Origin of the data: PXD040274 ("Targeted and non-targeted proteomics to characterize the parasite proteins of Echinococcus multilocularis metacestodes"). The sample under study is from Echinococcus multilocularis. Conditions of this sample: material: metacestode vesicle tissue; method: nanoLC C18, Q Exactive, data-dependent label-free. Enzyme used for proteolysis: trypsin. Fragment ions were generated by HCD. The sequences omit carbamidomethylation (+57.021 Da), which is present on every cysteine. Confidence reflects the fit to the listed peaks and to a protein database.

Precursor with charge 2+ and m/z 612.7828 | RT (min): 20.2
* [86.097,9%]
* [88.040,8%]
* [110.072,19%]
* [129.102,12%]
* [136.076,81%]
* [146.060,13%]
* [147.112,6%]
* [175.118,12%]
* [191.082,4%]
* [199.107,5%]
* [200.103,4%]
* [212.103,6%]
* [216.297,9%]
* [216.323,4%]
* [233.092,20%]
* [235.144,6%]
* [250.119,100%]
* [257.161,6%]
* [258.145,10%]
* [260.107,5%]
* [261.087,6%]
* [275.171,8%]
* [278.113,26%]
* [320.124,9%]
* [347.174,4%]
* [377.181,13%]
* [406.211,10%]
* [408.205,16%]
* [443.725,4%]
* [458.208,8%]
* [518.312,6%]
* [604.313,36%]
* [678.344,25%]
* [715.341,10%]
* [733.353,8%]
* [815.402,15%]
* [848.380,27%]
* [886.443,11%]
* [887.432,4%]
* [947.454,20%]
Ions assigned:
mz,ion
147.112,y1
275.171,y2
406.211,y3
604.313,y5
733.353,y6
848.380,y7
947.454,y8
278.113,b2
377.181,b3
129.102,y1-H2O
257.161,y2-H2O
258.145,y2-NH3
715.341,y6-H2O
261.087,b2-NH3
250.119,a2
199.107,internal-PT
260.107,internal-MQ
458.208,internal-PTMQ
88.040,immonium D
136.076,immonium Y
Suggested sequence: NYVDEPTMQK - 0.99
Molecular formula: C52H81N13O19S | Precursor mass error: +1.5 ppm | Intensity explained: 67% | Bonds covered: 7 of 9 | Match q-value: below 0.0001 | Observed mass: 1223.551 Da | Residues the ladder does not order: N1-Y2, P6-T7